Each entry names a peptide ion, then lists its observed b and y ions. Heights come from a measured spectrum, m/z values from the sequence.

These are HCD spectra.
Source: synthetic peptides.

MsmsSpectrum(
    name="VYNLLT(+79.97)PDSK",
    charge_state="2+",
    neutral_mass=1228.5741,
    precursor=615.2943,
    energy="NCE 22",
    peak_mz=[147.113,234.145,263.139,377.182,446.225,484.228,490.266,565.760,603.350,627.239,740.323,853.407,967.450,996.444,1130.513],
    relInt=[5,9,47,42,27,13,23,17,13,39,56,30,100,4,12],
    assignment=["y(1)","y(2)","b(2)","b(3)","y(4)","y(8)++","b(4)","y(9)++","b(5)","y(5)","y(6)","y(7)","y(8)","b(8)","y(9)"]
)

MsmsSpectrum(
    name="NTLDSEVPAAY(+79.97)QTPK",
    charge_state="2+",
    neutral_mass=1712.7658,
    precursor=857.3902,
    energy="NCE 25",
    peak_mz=[216.098,244.166,329.182,345.213,444.209,531.241,660.284,716.302,749.845,759.352,787.339,858.376,955.428,1054.497,1183.539,1270.572,1385.599,1498.682],
    relInt=[8,3,4,1,6,4,10,3,2,12,3,2,100,16,3,11,13,2],
    assignment=["b(2)","y(2)","b(3)","y(3)","b(4)","b(5)","b(6)","y(5)","y(13)++","b(7)","y(6)","y(7)","y(8)","y(9)","y(10)","y(11)","y(12)","y(13)"]
)

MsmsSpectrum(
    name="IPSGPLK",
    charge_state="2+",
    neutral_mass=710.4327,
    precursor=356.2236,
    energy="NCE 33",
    peak_mz=[147.113,211.144,251.155,260.197,299.682,355.198,452.250,501.303,598.356],
    relInt=[17,8,11,9,29,14,5,100,22],
    assignment=["y(1)","b(2)","y(5)++","y(2)","y(6)++","b(4)","b(5)","y(5)","y(6)"]
)

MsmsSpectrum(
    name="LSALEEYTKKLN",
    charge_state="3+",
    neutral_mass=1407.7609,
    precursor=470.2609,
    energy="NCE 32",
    peak_mz=[133.061,201.123,246.145,272.160,374.240,383.727,448.248,502.335,512.769,569.311,582.319,603.382,604.830,648.346,766.446,895.488,1024.531,1137.615],
    relInt=[27,35,16,37,34,13,15,27,50,68,18,43,61,100,50,49,45,6],
    assignment=["y(1)","b(2)","y(2)","b(3)","y(3)","y(6)++","y(7)++","y(4)","y(8)++","y(9)++","b(10)++","y(5)","y(10)++","y(11)++","y(6)","y(7)","y(8)","y(9)"]
)

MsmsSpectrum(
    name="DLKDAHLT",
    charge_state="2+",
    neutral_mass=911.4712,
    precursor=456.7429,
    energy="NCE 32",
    peak_mz=[120.066,229.118,233.150,340.672,342.687,357.213,370.208,397.214,399.229,441.246,472.240,543.277,556.273,680.336,684.367],
    relInt=[12,18,33,96,23,9,20,10,31,10,15,25,41,100,70],
    assignment=["y(1)","b(2)","y(2)","b(6)++","y(6)++","b(3)","y(3)","b(7)++","y(7)++","y(4)","b(4)","b(5)","y(5)","b(6)","y(6)"]
)

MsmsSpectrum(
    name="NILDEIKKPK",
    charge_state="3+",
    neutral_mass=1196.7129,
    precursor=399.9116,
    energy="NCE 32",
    peak_mz=[147.113,228.134,244.166,250.681,307.223,371.745,372.261,429.258,477.785,485.800,500.355,542.342,613.440,742.482,857.509,970.593],
    relInt=[12,11,65,2,22,13,41,100,3,97,36,5,23,17,21,2],
    assignment=["y(1)","b(2)","y(2)","y(4)++","y(5)++","y(6)++","y(3)","y(7)++","b(8)++","y(8)++","y(4)","y(9)++","y(5)","y(6)","y(7)","y(8)"]
)

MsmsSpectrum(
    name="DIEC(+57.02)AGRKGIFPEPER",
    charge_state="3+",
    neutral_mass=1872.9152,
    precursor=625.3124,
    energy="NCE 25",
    peak_mz=[175.119,229.118,314.158,358.161,387.693,401.214,465.727,494.237,518.192,530.257,536.793,550.779,589.229,624.314,627.310,643.354,678.873,737.361,758.888,774.378,802.351,823.409,850.409,887.462,930.446,944.484,1100.552,1247.620],
    relInt=[12,29,24,14,14,14,2,5,4,4,13,18,3,33,82,27,30,13,60,21,3,100,13,3,5,6,3,3],
    assignment=["y(1)","b(2)","y(5)++","b(3)","y(6)++","y(3)","b(8)++","b(9)++","b(4)","y(4)","y(9)++","b(10)++","b(5)","b(11)++","y(5)","y(11)++","y(12)++","b(13)++","y(13)++","y(6)","b(7)","y(14)++","b(15)++","y(7)","b(8)","y(8)","b(10)","b(11)"]
)

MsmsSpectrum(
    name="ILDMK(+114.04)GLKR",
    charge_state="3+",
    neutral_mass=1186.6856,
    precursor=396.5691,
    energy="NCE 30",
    peak_mz=[175.119,227.175,303.214,342.202,358.232,416.298,423.753,473.319,481.266,537.808,715.457,772.402,846.498,961.525],
    relInt=[36,9,16,2,26,7,66,90,100,77,34,2,15,13],
    assignment=["y(1)","b(2)","y(2)","b(3)","y(5)++","y(3)","y(6)++","y(4)","y(7)++","y(8)++","y(5)","b(6)","y(6)","y(7)"]
)

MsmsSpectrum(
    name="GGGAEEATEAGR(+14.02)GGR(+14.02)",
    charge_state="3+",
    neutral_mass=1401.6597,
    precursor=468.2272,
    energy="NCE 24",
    peak_mz=[115.050,172.072,243.109,265.662,301.180,365.701,372.151,416.225,451.744,501.194,516.265,580.786,616.305,644.816],
    relInt=[4,11,11,1,4,5,5,22,51,2,78,100,13,17],
    assignment=["b(2)","b(3)","b(4)","y(5)++","y(6)++","y(7)++","b(5)","y(8)++","y(9)++","b(6)","y(10)++","y(11)++","y(12)++","y(13)++"]
)

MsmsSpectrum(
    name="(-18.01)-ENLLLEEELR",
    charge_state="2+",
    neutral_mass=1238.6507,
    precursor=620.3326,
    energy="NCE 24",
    peak_mz=[175.119,288.203,339.166,417.246,451.253,452.250,507.795,546.288,565.334,675.331,694.377,788.415,901.499],
    relInt=[6,8,65,9,6,77,4,32,25,100,5,93,18],
    assignment=["y(1)","y(2)","b(3)","y(3)","y(7)++","b(4)","y(8)++","y(4)","b(5)","y(5)","b(6)","y(6)","y(7)"]
)

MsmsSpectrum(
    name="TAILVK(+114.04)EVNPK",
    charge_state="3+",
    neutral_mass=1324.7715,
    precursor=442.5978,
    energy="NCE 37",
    peak_mz=[147.113,173.092,244.166,286.176,358.208,399.260,414.732,457.277,464.267,520.809,586.320,828.457,927.526,1040.610],
    relInt=[17,71,100,38,51,7,11,39,15,5,70,48,24,8],
    assignment=["y(1)","b(2)","y(2)","b(3)","y(3)","b(4)","y(6)++","y(4)","y(7)++","y(8)++","y(5)","y(6)","y(7)","y(8)"]
)

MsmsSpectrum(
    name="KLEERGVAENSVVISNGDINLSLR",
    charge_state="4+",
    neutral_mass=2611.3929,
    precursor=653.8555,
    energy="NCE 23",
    peak_mz=[175.119,375.235,488.319,602.362,607.312,656.846,706.381,715.446,762.923,887.495,949.484],
    relInt=[10,20,10,40,20,70,100,20,30,10,30],
    assignment=["y(1)","y(3)","y(4)","y(5)","b(11)++","b(12)++","b(13)++","y(6)","b(14)++","y(8)","b(18)++"]
)

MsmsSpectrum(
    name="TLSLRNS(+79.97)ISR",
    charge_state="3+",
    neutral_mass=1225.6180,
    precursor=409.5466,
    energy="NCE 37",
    peak_mz=[175.119,215.139,262.151,375.235],
    relInt=[100,76,12,17],
    assignment=["y(1)","b(2)","y(2)","y(3)"]
)